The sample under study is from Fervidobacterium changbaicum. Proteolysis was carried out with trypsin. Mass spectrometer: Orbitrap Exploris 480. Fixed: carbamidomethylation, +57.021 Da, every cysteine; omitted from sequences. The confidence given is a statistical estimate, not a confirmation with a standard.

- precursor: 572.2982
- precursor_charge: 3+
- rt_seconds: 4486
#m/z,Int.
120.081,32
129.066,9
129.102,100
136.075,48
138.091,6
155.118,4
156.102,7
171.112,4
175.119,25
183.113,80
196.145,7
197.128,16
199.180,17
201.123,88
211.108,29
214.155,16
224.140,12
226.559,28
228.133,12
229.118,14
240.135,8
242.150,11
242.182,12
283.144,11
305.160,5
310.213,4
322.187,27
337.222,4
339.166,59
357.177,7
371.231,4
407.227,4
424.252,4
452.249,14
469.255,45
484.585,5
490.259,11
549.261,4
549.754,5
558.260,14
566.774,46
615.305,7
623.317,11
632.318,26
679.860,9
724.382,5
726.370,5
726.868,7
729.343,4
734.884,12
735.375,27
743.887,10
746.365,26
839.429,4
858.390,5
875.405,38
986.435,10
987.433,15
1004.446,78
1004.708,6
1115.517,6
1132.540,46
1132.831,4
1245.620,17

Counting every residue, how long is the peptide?
It has 13 residues.

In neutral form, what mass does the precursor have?
1713.873 Da, the result of (m/z minus 1.00728) times 3.

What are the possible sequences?
EVQLIKEENYFFR 99%

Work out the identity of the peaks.
- 201.123: a2+
- 1004.446: y7+
- 339.166: b3-H2O+
- 136.075: immonium Y
- 566.774: y8++
- 1132.540: y8+
- 469.255: y3+
- 875.405: y6+
- 120.081: immonium F
- 211.108: b2-H2O+
- 322.187: y2+
- 735.375: y11-NH3++
- 746.365: y5+
- 632.318: y4+
- 175.119: y1+
- 1245.620: y9+
- 214.155: int(QL-CO)
- 558.260: y8-NH3++
- 452.249: b4-H2O+
- 229.118: b2+
- 734.884: y11-H2O++
- 228.133: int(VQ)
- 242.150: int(QL)
- 623.317: y9++
- 743.887: y11++
- 986.435: y7-H2O+
- 679.860: y10++
- 615.305: b10-NH3++
- 357.177: b3+
- 1115.517: y8-NH3+
- 305.160: y2-NH3+
- 371.231: int(IKE)

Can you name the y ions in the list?
y1, y2, y3, y4, y5, y6, y7, y8, y9, y10 and y11.

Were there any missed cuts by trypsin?
1 skipped, after K6.

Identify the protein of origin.
Methionine--tRNA ligase (metG, A0ABX5QQR1), residues 154 to 166.